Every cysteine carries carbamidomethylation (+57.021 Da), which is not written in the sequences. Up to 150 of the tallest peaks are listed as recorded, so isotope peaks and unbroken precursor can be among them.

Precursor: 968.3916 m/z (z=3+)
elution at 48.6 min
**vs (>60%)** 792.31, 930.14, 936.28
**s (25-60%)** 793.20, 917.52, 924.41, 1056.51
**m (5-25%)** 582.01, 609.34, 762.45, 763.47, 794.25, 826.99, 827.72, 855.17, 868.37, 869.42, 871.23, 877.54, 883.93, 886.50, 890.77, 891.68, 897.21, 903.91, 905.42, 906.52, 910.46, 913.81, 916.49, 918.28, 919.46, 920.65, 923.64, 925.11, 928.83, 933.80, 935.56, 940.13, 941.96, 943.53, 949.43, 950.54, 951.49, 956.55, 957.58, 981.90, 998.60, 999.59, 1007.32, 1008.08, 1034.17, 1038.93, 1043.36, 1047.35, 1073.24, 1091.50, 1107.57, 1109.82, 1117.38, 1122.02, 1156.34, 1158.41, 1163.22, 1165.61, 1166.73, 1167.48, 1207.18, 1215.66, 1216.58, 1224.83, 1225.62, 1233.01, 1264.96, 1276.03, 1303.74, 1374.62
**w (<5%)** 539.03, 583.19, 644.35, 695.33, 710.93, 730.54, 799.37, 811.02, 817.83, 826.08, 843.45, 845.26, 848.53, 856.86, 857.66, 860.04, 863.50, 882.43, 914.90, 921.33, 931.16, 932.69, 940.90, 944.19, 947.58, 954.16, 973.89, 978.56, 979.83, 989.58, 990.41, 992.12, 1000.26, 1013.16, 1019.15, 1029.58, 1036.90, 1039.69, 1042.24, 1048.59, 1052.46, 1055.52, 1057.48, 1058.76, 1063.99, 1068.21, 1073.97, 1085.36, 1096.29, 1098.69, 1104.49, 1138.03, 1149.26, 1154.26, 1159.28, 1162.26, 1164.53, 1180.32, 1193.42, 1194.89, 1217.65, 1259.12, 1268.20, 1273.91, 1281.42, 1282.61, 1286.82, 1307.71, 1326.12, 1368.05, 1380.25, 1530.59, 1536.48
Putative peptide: GVSNDTSS(ph)LET(ph)ERGFEELPLCSCR (50%); else GVSNDTS(ph)S(ph)LETERGFEELPLCSCR (10%); else GVS(ph)NDTS(ph)SLETERGFEELPLCSCR (5%); else GVSNDT(ph)S(ph)SLETERGFEELPLCSCR (5%)
Positional isomers that this scan does not fully resolve.
Measured neutral mass: 2902.153 Da
Fragment assignments under the best match:
695.33 y5
762.45 y12^2
792.31 y6
793.20 y6 13C
826.99 y13^2
868.37 y14-98^2
886.50 b16-98^2
905.42 y7
906.52 y7 13C
916.49 y22^3
917.52 y14^2
935.56 b16^2
1007.32 b18-98^2
1047.35 b18-18^2
1056.51 b18^2
1122.02 y17^2
1165.61 y18^2
1536.48 b13

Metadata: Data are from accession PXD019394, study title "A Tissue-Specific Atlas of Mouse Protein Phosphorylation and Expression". organism=Mus musculus. Conditions of this sample: run type: fraction series; material: testis; extract: phosphopeptides, SCX-IMAC enrichment; fraction: 4. The peptides come from proteins digested with trypsin. These are CID spectra acquired on LTQ Orbitrap. Fragment tolerance: 0.5 m/z.